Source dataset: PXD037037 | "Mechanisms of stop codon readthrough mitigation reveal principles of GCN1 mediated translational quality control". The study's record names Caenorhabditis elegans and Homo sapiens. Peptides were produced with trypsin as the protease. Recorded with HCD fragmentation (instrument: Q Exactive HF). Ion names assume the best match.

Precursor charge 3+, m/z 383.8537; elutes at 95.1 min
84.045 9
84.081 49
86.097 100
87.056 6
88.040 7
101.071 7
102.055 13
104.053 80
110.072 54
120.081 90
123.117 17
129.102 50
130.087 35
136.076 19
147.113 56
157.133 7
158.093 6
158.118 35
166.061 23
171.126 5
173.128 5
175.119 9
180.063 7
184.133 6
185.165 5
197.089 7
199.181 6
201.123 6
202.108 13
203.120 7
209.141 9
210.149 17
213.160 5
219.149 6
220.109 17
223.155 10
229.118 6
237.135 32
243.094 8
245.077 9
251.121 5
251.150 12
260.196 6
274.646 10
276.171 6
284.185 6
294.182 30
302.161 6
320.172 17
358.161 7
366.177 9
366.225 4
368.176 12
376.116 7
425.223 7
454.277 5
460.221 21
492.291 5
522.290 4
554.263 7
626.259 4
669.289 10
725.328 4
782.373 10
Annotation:
y1 +K 147.113
y2 +F 294.182
y3 +M 425.223
y4 +E 554.263
y5 +D 669.289
y6 +I 782.373
y7²⁺ +H 460.221
b3 +MVH 368.176
b6 +IDE 725.328
y1-H2O 129.102
y1-NH3 130.087
y2-H2O 276.171
a2 203.120
internal ID-CO 201.123
internal VH-CO 209.141
internal HI-CO 223.155
internal ID 229.118
internal VH 237.135
internal DE 245.077
internal HI 251.150
internal IDE 358.161
internal HID 366.177
internal DEM 376.116
imm(E-H2O) 84.045
imm(K-NH3) 84.081
imm(L/I) 86.097
imm(D) 88.040
imm(E) 102.055
imm(M) 104.053
imm(H) 110.072
imm(F) 120.081
Candidate sequences: {"MVHIDEMFK": "high"}
Modifications: none
Formula: C51H80N12O14S2
Precursor mass error: +3.0 ppm
Share of listed intensity explained: 71%
Bonds covered: 7 of 8
From protein: Small ribosomal subunit protein uS2m (mrps-2, O17004)
Position in protein: 71-79
Protein's organism: Caenorhabditis elegans
Precursor neutral mass: 1148.539 Da